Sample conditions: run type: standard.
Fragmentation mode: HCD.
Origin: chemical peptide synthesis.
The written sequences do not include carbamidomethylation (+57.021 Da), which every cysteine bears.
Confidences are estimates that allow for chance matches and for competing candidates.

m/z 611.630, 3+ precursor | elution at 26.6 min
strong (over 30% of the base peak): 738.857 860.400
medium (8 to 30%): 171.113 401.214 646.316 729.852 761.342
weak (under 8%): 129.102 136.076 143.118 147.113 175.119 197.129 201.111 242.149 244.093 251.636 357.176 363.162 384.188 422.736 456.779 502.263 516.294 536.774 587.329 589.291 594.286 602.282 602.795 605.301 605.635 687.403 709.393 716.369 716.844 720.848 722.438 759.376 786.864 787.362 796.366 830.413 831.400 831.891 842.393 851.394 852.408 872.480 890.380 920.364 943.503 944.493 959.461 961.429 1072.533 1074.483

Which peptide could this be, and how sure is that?
LGADPRVYAEDGSTPER - 99%

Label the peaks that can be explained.
738.857 -> y13^2+, 860.400 -> y16^2+, 646.316 -> y6, 761.342 -> y7, 171.113 -> b2, 729.852 -> y13-H2O^2+, 401.214 -> y3, 357.176 -> b4, 831.891 -> y15^2+, 851.394 -> y16-H2O^2+, 502.263 -> y4, 589.291 -> y5, 716.369 -> int. PRVYAE, 890.380 -> y8, 943.503 -> b9, 242.149 -> b3, 587.329 -> int. PRVYA, 143.118 -> a2, 175.119 -> y1, 1072.533 -> b10, 961.429 -> y9, 594.286 -> b11^2+, 796.366 -> y14^2+, 716.844 -> b14^2+, 244.093 -> int. GAD, 201.111 -> y3^2+, 516.294 -> int. PRVY, 136.076 -> immonium Y, 384.188 -> y3-NH3, 787.362 -> y14-H2O^2+, 536.774 -> b10^2+, 709.393 -> b7, 251.636 -> y4^2+

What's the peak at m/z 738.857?
The peak at m/z 738.857 belongs to y13^2+, i.e. the last 13 residues (PRVYAEDGSTPER), charge 2+.